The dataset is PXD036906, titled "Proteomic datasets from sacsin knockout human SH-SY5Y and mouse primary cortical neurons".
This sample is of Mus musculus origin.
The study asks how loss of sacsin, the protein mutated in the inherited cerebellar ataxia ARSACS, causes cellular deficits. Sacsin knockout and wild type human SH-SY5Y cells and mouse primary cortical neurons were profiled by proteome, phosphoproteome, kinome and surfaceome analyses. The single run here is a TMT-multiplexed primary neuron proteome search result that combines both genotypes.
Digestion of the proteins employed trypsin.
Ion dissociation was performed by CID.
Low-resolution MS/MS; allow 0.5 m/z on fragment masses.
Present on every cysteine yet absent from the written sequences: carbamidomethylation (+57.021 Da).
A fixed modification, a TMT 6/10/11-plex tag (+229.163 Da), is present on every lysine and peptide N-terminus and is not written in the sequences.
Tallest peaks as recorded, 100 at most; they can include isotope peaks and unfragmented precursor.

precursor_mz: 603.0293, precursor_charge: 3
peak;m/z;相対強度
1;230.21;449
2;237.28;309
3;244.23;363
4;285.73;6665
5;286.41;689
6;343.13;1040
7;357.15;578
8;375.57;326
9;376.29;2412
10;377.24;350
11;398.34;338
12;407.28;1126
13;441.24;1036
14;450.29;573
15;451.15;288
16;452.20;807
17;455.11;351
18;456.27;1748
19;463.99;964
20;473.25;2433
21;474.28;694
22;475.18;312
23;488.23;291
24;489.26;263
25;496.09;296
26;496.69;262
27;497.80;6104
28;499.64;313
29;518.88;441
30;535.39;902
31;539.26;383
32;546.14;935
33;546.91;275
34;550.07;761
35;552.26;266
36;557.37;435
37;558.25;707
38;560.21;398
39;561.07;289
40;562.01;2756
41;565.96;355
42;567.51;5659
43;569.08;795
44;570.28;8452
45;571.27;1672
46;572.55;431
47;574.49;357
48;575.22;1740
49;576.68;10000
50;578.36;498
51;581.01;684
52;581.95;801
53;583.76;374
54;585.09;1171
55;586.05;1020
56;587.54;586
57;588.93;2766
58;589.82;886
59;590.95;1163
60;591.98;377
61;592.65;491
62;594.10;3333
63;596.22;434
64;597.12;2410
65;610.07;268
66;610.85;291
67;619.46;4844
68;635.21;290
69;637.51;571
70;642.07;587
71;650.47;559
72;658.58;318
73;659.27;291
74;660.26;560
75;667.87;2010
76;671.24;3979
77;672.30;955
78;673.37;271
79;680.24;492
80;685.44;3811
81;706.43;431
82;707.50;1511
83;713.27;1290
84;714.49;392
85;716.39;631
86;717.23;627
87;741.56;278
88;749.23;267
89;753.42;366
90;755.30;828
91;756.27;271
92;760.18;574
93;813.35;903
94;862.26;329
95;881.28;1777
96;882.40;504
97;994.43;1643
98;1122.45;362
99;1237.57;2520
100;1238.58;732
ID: EAQLPLLQDPPK
Posterior probability: 0.99
PTMs: only the fixed ones | Calculated mass: 1806.0657 Da | Matched intensity: 54% | Cleavages seen: 8 of 11 | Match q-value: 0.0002 | Protein: Zinc finger protein 512B (Zfp512b, B7ZCR6) | Stretches of unproven order: E1-Q3, P5-L6
Peaks accounted for: 376.29: y1, 473.25: y2, 570.28: y3, 285.73: y3++, 685.44: y4, 343.13: y4++, 813.35: y5, 407.28: y5++, 463.99: y6++, 558.25: b3, 671.24: b4, 881.28: b6, 441.24: b6++, 994.43: b7, 497.80: b7++, 1122.45: b8, 562.01: b8++, 1237.57: b9, 619.46: b9++, 667.87: b10++, 456.27: y2-NH3, 707.50: b11-H2O++, 597.12: parent-H2O+++, 377.24: y1 isotope, 474.28: y2 isotope, 571.27: y3 isotope, 672.30: b4 isotope, 882.40: b6 isotope, 1238.58: b9 isotope